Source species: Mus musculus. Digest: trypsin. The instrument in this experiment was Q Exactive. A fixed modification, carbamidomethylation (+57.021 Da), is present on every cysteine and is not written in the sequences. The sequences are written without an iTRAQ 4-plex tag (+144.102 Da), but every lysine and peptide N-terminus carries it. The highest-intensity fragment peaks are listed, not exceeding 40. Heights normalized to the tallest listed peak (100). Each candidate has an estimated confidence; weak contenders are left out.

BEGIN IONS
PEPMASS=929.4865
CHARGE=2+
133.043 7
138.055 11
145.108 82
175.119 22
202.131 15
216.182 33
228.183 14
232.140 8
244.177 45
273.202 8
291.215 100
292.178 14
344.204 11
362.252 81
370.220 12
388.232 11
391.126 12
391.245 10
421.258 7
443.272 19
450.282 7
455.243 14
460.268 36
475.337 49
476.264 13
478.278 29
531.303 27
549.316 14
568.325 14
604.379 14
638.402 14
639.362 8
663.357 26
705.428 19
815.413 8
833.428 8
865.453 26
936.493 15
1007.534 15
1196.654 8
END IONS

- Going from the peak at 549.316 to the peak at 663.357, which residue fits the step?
  A gap of 114.041 fits asparagine (N), residue mass 114.043.

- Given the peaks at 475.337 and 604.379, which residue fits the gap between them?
  Measured gap 129.042 versus residue mass 129.043: a match to glutamate (E).

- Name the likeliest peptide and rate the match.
  VFSANSTAACTELAK
Match confidence: 99%

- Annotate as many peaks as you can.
  133.043: immonium C(cam); 145.108: intact tag; 216.182: a1+; 244.177: b1+; 273.202: y1-H2O+; 291.215: y1+; 362.252: y2+; 391.126: int CTE; 391.245: b2+; 450.282: a3+; 460.268: b3-H2O+; 475.337: y3+; 478.278: b3+; 531.303: b4-H2O+; 549.316: b4+; 604.379: y4+; 663.357: b5+; 705.428: y5+; 833.428: b7-H2O+; 865.453: y6+; 936.493: y7+; 1007.534: y8+

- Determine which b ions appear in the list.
  b1, b2, b3, b4 and b5.

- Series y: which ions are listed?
  y1, y2, y3, y4, y5, y6, y7 and y8.

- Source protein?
  Phosphoribosyl pyrophosphate synthase-associated protein 1 (Prpsap1, Q9D0M1), residues 10 to 24.